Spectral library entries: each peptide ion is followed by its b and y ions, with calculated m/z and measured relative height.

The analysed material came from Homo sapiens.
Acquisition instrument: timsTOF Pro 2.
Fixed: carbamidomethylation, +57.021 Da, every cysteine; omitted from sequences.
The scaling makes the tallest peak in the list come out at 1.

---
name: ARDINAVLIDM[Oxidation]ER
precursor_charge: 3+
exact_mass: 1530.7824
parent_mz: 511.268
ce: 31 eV
peakList:
- [446.2339, 0.973, "y7++"]
- [451.1969, 0.521, "y3"]
- [566.2239, 0.419, "y4"]
- [570.2994, 0.446, "b5"]
- [641.3365, 1.000, "b6"]
- [679.3079, 0.804, "y5"]
- [740.4050, 0.608, "b7"]
- [792.3920, 0.709, "y6"]
- [853.4890, 0.406, "b8"]
- [891.4604, 0.304, "y7"]

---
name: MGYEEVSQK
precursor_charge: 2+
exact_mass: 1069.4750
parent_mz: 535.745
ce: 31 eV
peakList:
- [352.1326, 0.689, "b3"]
- [362.2034, 0.983, "y3"]
- [461.2718, 0.811, "y4"]
- [590.3144, 0.509, "y5"]
- [719.3570, 0.707, "y6"]
- [882.4203, 0.681, "y7"]
- [939.4418, 1.000, "y8"]

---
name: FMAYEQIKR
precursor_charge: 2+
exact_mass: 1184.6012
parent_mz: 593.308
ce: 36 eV
peakList:
- [279.1162, 0.383, "b2"]
- [350.1533, 0.497, "b3"]
- [416.2980, 0.301, "y3"]
- [513.2166, 0.465, "b4"]
- [544.3566, 0.279, "y4"]
- [673.3992, 0.743, "y5"]
- [836.4625, 0.415, "y6"]
- [907.4996, 1.000, "y7"]
- [1038.5400, 0.268, "y8"]

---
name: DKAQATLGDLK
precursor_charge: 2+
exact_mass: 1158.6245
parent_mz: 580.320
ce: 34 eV
peakList:
- [315.1663, 0.319, "b3"]
- [375.2238, 0.522, "y3"]
- [432.2453, 0.717, "y4"]
- [443.2249, 0.407, "b4"]
- [514.2620, 0.080, "b5"]
- [545.3293, 0.664, "y5"]
- [646.3770, 0.531, "y6"]
- [717.4141, 1.000, "y7"]
- [728.3937, 0.434, "b7"]
- [845.4727, 0.451, "y8"]
- [900.4421, 0.540, "b9"]
- [916.5098, 0.248, "y9"]
- [1013.5262, 0.522, "b10"]

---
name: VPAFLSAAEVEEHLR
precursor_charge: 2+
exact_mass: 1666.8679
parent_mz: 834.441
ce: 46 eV
peakList:
- [197.1284, 0.086, "b2"]
- [268.1656, 0.422, "b3"]
- [288.2030, 0.073, "y2"]
- [415.2340, 0.261, "b4"]
- [425.2619, 0.116, "y3"]
- [528.3181, 0.505, "b5"]
- [554.3045, 0.316, "y4"]
- [615.3501, 0.167, "b6"]
- [683.3471, 0.173, "y5"]
- [686.3872, 0.094, "b7"]
- [757.4243, 0.098, "b8"]
- [782.4155, 0.359, "y6"]
- [886.4669, 0.115, "b9"]
- [911.4581, 0.666, "y7"]
- [982.4952, 1.000, "y8"]
- [985.5353, 0.091, "b10"]
- [1053.5323, 0.495, "y9"]
- [1114.5779, 0.069, "b11"]
- [1140.5643, 0.850, "y10"]
- [1243.6205, 0.067, "b12"]
- [1253.6484, 0.121, "y11"]
- [1380.6794, 0.046, "b13"]
- [1400.7168, 0.358, "y12"]
- [1471.7540, 0.204, "y13"]
- [1493.7634, 0.107, "b14"]
- [1568.8068, 0.070, "y14"]

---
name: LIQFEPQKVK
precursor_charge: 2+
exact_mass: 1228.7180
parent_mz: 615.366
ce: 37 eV
peakList:
- [246.1812, 0.568, "y2"]
- [355.2340, 0.455, "b3"]
- [502.3024, 0.068, "b4"]
- [502.3347, 0.523, "y4"]
- [599.3875, 1.000, "y5"]
- [631.3450, 0.341, "b5"]
- [728.4301, 0.394, "y6"]
- [875.4985, 0.879, "y7"]
- [984.5513, 0.644, "b8"]
- [1003.5571, 0.561, "y8"]
- [1083.6198, 0.318, "b9"]
- [1116.6411, 0.697, "y9"]

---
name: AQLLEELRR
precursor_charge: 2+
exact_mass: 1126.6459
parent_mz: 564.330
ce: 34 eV
peakList:
- [313.1870, 1.000, "b3"]
- [444.3041, 0.419, "y3"]
- [555.3137, 0.317, "b5"]
- [573.3467, 0.114, "y4"]
- [702.3893, 0.377, "y5"]
- [815.4734, 0.497, "y6"]
- [928.5574, 0.425, "y7"]
- [953.5414, 0.688, "b8"]

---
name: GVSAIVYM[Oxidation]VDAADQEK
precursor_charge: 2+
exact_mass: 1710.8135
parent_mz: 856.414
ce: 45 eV
peakList:
- [315.1663, 0.794, "b4"]
- [404.2140, 0.627, "y3"]
- [428.2504, 1.000, "b5"]
- [519.2409, 0.745, "y4"]
- [527.3188, 0.480, "b6"]
- [590.2780, 0.500, "y5"]
- [661.3151, 0.765, "y6"]
- [690.3821, 0.774, "b7"]
- [776.3421, 0.657, "y7"]
- [837.4175, 0.490, "b8"]
- [875.4105, 0.647, "y8"]
- [936.4859, 0.431, "b9"]
- [1022.4459, 0.461, "y9"]
- [1122.5499, 0.108, "b11"]
- [1185.5093, 0.892, "y10"]
- [1284.5776, 0.422, "y11"]
- [1308.6140, 0.500, "b13"]
- [1397.6617, 0.382, "y12"]

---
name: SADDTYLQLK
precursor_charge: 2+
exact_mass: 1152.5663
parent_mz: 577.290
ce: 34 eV
peakList:
- [501.3395, 0.314, "y4"]
- [664.4028, 0.278, "y5"]
- [765.4505, 0.247, "y6"]
- [880.4775, 1.000, "y7"]
- [894.3840, 0.299, "b8"]
- [995.5044, 0.593, "y8"]